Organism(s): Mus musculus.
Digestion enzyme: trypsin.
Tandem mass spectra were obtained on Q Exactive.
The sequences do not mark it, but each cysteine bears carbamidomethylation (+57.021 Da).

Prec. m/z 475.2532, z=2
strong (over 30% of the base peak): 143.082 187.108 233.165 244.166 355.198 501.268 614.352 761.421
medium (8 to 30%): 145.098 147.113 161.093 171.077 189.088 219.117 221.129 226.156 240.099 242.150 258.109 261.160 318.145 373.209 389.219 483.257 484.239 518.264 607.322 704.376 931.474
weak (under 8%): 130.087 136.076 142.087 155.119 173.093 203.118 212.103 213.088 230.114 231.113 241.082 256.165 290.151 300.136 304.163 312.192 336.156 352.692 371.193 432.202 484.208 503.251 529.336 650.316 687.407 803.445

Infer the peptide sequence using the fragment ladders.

Precursor m/z 475.2532, charge 2+, neutral mass 948.492 Da.

y series from the C-terminal end, starting value H2O + H+ (19.018):
y1 147.113: +128.095 = K
y2 244.166: +97.053 = P
y3 373.209: +129.043 = E
y4 501.268: +128.059 = Q
y5 614.352: +113.084 = L/I
y6 761.421: +147.069 = F
MH+ - last y ion: 188.08 = tentatively G + M, or S + T, order unknown

Series: b; read from: N-terminus; start: a proton (1.007):
b2 189.088: +188.081 = tentatively G + M, or S + T, order unknown
b3 336.156: +147.068 = F

What the steps support is <188.081>FLQEPK; they leave the rest open. Any L could be I.

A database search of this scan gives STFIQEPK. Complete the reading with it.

The gap of 188.081 is ST, calculated 188.080.
Whole peptide: calculated 948.492 Da, measured 948.492.

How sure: 99%
Annotation: 130.087 [y1-NH3] | 147.113 [y1] | 161.093 [a2] | 171.077 [b2-H2O] | 189.088 [b2] | 226.156 [y2-H2O] | 230.114 [int. QE-CO] | 233.165 [int. FI-CO] | 240.099 [int. QE-H2O] | 242.150 [int. IQ] | 244.166 [y2] | 258.109 [int. QE] | 261.160 [int. FI] | 318.145 [b3-H2O] | 336.156 [b3] | 355.198 [y3-H2O] | 371.193 [int. IQE] | 373.209 [y3] | 389.219 [int. FIQ] | 483.257 [y4-H2O] | 484.239 [y4-NH3] | 501.268 [y4] | 518.264 [int. FIQE] | 614.352 [y5] | 761.421 [y6]